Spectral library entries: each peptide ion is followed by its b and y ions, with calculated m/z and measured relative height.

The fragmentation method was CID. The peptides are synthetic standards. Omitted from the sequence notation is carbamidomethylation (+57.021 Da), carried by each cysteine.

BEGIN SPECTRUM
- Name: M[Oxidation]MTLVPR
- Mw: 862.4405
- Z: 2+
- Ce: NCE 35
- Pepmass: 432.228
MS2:
[175.1190,0.04] "y1"
[272.1717,0.76] "y2"
[279.0832,0.59] "b2"
[371.2401,0.31] "y3"
[380.1308,0.20] "b3"
[484.3242,0.48] "y4"
[493.2149,0.10] "b4"
[585.3719,1.00] "y5"
[592.2833,0.30] "b5"
[689.3361,0.01] "b6"
[716.4124,0.06] "y6"
END SPECTRUM

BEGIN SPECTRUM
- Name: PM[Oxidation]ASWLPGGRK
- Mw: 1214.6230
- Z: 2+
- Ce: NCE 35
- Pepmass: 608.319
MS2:
[245.0954,0.15] "b2"
[316.1326,0.12] "b3"
[403.1646,0.05] "b4"
[417.2568,0.02] "y4"
[486.2747,0.05] "y9²⁺"
[514.3096,1.00] "y5"
[535.2660,0.10] "b10²⁺"
[559.7924,0.07] "y10²⁺"
[589.2439,0.07] "b5"
[627.3937,0.24] "y6"
[702.3279,0.24] "b6"
[813.4730,0.17] "y7"
[900.5050,0.15] "y8"
[971.5421,0.27] "y9"
END SPECTRUM

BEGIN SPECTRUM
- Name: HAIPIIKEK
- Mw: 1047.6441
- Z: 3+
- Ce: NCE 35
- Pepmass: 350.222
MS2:
[147.1128,0.08] "y1"
[202.6288,0.02] "y3²⁺"
[209.1033,0.18] "b2"
[210.1237,0.13] "b4²⁺"
[259.1708,0.27] "y4²⁺"
[266.6657,0.01] "b5²⁺"
[276.1554,0.14] "y2"
[322.1874,0.62] "b3"
[323.2078,0.11] "b6²⁺"
[364.2393,0.25] "y6²⁺"
[387.2552,0.05] "b7²⁺"
[404.2504,0.41] "y3"
[419.2401,0.61] "b4"
[420.7813,0.10] "y7²⁺"
[451.7766,0.20] "b8²⁺"
[456.2999,0.07] "y8²⁺"
[517.3344,1.00] "y4"
[532.3242,0.43] "b5"
[630.4185,0.06] "y5"
[645.4083,0.13] "b6"
[727.4713,0.05] "y6"
END SPECTRUM

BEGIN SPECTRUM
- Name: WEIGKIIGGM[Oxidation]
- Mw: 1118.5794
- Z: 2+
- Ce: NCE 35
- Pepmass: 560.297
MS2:
[166.0532,0.04] "y1"
[223.0747,0.04] "y2"
[280.0962,0.19] "y3"
[316.1292,0.58] "b2"
[317.6833,0.02] "y6²⁺"
[393.1802,0.11] "y4"
[402.7360,0.02] "y8²⁺"
[429.2133,0.16] "b3"
[449.2633,0.02] "b8²⁺"
[467.2573,0.01] "y9²⁺"
[486.2347,0.03] "b4"
[506.2643,0.05] "y5"
[614.3297,0.04] "b5"
[634.3593,0.03] "y6"
[691.3807,0.47] "y7"
[727.4138,0.09] "b6"
[804.4648,1.00] "y8"
[840.4978,0.30] "b7"
[897.5193,0.07] "b8"
[933.5074,0.06] "y9"
[954.5407,0.04] "b9"
END SPECTRUM

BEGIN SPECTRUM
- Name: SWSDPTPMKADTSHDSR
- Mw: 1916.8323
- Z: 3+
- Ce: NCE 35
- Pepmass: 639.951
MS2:
[262.1510,0.09] "y2"
[274.1186,0.16] "b2"
[351.6619,0.02] "y6²⁺"
[361.1506,0.01] "b3"
[476.1776,0.06] "b4"
[514.2368,0.02] "y4"
[515.7368,0.02] "b9²⁺"
[551.2553,0.03] "b10²⁺"
[574.2617,0.01] "y10²⁺"
[601.2689,0.02] "y5"
[608.7688,0.02] "b11²⁺"
[622.7880,0.16] "y11²⁺"
[673.3119,0.02] "y12²⁺"
[674.2780,0.02] "b6"
[702.3165,0.03] "y6"
[721.8383,0.74] "y13²⁺"
[771.3308,0.02] "b7"
[779.3517,0.18] "y14²⁺"
[817.3435,0.02] "y7"
[822.8677,1.00] "y15²⁺"
[828.8516,0.21] "b15²⁺"
[888.3806,0.02] "y8"
[1216.5303,0.01] "b11"
END SPECTRUM